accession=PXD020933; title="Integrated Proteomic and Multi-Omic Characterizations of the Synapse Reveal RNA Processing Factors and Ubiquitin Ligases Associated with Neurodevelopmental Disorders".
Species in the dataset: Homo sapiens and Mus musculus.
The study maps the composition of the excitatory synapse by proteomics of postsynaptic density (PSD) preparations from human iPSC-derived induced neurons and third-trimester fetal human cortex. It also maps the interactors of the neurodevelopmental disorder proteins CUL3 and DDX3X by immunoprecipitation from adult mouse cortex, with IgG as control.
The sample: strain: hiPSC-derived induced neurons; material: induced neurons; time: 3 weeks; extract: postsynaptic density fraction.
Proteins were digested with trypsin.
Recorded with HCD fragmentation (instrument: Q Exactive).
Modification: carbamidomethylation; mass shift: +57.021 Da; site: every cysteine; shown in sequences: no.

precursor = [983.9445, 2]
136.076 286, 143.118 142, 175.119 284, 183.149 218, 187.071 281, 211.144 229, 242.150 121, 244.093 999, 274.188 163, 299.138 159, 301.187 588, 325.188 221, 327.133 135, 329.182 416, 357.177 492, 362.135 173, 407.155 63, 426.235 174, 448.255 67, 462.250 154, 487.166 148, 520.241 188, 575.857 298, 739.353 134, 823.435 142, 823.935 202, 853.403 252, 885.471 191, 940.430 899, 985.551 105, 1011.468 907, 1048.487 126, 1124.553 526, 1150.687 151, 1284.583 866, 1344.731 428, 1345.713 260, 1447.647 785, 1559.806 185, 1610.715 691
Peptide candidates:
1. DAGIYYCLASNNYGMVR	99%
Elemental formula: C85H127N23O27S2 | Theoretical neutral mass: 1965.8713 Da | Mass error: +1.6 ppm | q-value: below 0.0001 | Source protein: Contactin-1 (CNTN1, Q12860) | Position in protein: 108-124 | Observed mass: 1965.874 Da | Order not shown by the fragments: D1-A2, N12-Y13, G14-M15
What each peak is: 244.093 b3; 1011.468 y9; 940.430 y8; 1284.583 y11; 1447.647 y12; 1610.715 y13; 1124.553 y10; 357.177 b4; 329.182 a4; 136.076 imm(Y); 175.119 y1; 187.071 b2; 853.403 y7; 520.241 b5; 274.188 y2; 299.138 internal-YY-CO; 462.250 y4; 487.166 internal-YYC; 327.133 internal-YY; 739.353 y6; 242.150 internal-AGI